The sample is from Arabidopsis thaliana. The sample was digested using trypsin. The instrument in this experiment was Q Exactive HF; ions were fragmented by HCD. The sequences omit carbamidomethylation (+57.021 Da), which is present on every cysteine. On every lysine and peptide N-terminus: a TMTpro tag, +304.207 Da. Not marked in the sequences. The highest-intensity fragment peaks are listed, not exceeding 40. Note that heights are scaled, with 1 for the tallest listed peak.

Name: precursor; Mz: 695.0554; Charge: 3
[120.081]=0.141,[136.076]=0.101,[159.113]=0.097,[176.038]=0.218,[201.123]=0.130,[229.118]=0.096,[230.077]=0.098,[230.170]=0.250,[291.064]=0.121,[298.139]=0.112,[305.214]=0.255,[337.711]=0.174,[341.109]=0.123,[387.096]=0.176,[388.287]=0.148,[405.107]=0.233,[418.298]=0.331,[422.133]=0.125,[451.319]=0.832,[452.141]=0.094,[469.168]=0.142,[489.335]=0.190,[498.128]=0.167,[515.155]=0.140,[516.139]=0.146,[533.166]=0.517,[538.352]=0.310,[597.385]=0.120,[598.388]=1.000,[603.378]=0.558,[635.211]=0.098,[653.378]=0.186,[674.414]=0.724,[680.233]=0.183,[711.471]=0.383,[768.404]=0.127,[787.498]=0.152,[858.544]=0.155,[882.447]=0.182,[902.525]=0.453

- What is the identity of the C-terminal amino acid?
  Lysine, i.e. K.

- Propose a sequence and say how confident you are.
  #1 IANALDLSVNDDSK 99%

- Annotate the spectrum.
  internal-LS = 201.123 | internal-LD = 229.118 | internal-ND = 230.077 | whole tag = 305.214 | b1 = 418.298 | y1 = 451.319 | b2 = 489.335 | y2 = 538.352 | b3 = 603.378 | y3 = 653.378 | b4 = 674.414 | y4 = 768.404 | b5 = 787.498 | y5 = 882.447 | b6 = 902.525

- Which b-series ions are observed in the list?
  b1, b2, b3, b4, b5 and b6.